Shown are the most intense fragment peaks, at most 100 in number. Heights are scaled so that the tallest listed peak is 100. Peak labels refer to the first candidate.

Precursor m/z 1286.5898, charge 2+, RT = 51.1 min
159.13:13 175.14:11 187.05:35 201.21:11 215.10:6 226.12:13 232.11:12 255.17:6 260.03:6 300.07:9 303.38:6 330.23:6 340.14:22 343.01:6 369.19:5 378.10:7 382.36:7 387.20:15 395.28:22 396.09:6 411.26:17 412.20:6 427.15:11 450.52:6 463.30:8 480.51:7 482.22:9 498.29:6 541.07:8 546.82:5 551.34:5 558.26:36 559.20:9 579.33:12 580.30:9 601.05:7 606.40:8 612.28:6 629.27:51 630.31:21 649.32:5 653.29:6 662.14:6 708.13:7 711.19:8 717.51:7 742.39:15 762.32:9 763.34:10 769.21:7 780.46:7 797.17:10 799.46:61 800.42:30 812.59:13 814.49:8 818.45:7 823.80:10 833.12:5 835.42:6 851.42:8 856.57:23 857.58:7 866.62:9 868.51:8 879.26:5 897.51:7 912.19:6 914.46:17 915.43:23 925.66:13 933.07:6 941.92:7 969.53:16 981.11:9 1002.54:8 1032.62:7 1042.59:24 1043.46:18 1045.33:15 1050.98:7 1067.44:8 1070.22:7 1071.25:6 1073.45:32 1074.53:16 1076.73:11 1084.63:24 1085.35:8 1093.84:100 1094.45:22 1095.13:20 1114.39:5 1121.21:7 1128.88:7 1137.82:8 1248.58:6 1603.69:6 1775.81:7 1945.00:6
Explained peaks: 175.14 (y1 +R), 232.11 (y2 +G), 395.28 (y3 +Y), 558.26 (y4 +Y), 629.27 (y5 +A), 742.39 (y6 +I), 799.46 (y7 +G), 914.46 (y8 +D), 1042.59 (y9 +K), 1603.69 (y14), 1775.81 (y16 +AT), 981.11 (y18²⁺ +NA), 1093.84 (y20²⁺ +PQ), 187.05 (b2 +SV), 300.07 (b3 +L), 387.20 (b4 +S), 868.51 (b9), 969.53 (b10 +T), 215.10 (y2-NH3), 378.10 (y3-NH3), 897.51 (y8-NH3), 1084.63 (y20-H2O²⁺), 369.19 (b4-H2O), 780.46 (b8-NH3), 851.42 (b9-NH3), 159.13 (a2), 396.09 (y3+i), 559.20 (y4+i), 630.31 (y5+i), 800.42 (y7+i), 1043.46 (y9+i)
Call: SVLSPQNAATGC[Carbamidomethyl]DNDKDGIAYYGR
Match probability: 0.99
Competing matches: none
Modified residues: carbamidomethylation on C12; Molecular formula: C107H166N32O40S; Precursor mass error: -0.4 ppm; Matched intensity: 49%; Cleavages seen: 16 of 23; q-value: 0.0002; Observed mass: 2571.165 Da; Stretches of unproven order: S1-V2, P5-Q6, N7-A8, G11-D15

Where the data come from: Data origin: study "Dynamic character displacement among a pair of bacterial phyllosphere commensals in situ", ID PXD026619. The study's record names Rhizobium sp. Leaf68 and Sphingomonas sp. Leaf257. Proteins were subjected to digestion with trypsin. Acquisition details: instrument Orbitrap Fusion, fragmentation HCD. The fragment scans are low resolution (about ±0.5 m/z).